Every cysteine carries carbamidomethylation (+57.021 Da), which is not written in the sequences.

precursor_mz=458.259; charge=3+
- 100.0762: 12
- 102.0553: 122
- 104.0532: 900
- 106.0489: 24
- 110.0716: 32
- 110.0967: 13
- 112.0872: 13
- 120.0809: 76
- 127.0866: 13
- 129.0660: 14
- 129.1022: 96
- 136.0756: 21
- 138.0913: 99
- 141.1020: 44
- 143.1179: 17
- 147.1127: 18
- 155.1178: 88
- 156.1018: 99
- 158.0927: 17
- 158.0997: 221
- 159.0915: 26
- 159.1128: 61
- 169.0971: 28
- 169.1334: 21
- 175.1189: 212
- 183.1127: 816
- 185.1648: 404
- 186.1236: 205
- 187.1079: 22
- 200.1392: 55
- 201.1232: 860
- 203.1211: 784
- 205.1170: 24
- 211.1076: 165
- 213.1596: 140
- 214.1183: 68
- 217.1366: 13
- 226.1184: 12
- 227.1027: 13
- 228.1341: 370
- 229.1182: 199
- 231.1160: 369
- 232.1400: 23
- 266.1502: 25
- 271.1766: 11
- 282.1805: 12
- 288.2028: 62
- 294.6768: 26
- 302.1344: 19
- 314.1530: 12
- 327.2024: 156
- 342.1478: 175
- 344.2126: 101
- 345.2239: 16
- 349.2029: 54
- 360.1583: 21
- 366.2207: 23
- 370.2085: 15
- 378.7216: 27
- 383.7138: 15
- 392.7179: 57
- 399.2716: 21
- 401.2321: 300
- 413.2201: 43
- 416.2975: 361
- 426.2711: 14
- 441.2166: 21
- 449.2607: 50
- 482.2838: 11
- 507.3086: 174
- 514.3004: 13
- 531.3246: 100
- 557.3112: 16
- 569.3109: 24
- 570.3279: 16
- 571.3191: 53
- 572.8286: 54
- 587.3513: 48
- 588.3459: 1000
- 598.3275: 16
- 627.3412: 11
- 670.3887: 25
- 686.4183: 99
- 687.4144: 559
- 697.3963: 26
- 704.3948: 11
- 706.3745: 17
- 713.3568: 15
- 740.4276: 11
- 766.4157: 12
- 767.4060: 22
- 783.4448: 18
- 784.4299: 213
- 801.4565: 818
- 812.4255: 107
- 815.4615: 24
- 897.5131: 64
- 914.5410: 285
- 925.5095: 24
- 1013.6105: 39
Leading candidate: EVMVINVGDKLR [99%]
Mods: none; Explained intensity: 78%; Bonds covered: 10 of 11; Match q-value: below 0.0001; From protein: ATP synthase subunit gamma (atp5f1c, A0A8C4IM61); Species: Dicentrarchus labrax; Precursor neutral mass: 1371.755 Da; Order not shown by the fragments: E1-V2
Peak annotations: {"102.0553": "a1", "104.0532": "imm(M)", "112.0872": "imm(R-NH3)", "158.0927": "y1-NH3", "175.1189": "y1", "185.1648": "internal VI-CO", "186.1236": "internal NV-CO", "200.1392": "y3-NH3(2+)", "201.1232": "a2", "203.1211": "internal VM-CO", "211.1076": "b2-H2O", "213.1596": "internal VI", "214.1183": "internal NV", "228.1341": "internal IN", "229.1182": "b2", "231.1160": "internal VM", "271.1766": "y2-NH3", "288.2028": "y2", "294.6768": "y5(2+)", "327.2024": "internal VIN", "342.1478": "b3-H2O", "344.2126": "y6(2+)", "360.1583": "b3", "392.7179": "y7-NH3(2+)", "399.2716": "y3-NH3", "401.2321": "y7(2+)", "416.2975": "y3", "426.2711": "internal VINV", "441.2166": "b4-H2O", "449.2607": "y8-NH3(2+)", "507.3086": "y9(2+)", "514.3004": "y4-NH3", "531.3246": "y4", "571.3191": "y5-NH3", "572.8286": "y10(2+)", "588.3459": "y5", "670.3887": "y6-NH3", "687.4144": "y6", "767.4060": "b7-H2O", "783.4448": "y7-H2O", "784.4299": "y7-NH3", "801.4565": "y7", "897.5131": "y8-NH3", "914.5410": "y8", "1013.6105": "y9"}

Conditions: Taxon: Dicentrarchus labrax. Sample details: material: liver; time: 85 days of feeding. The peptides result from digestion with trypsin. MS/MS acquired on Q Exactive.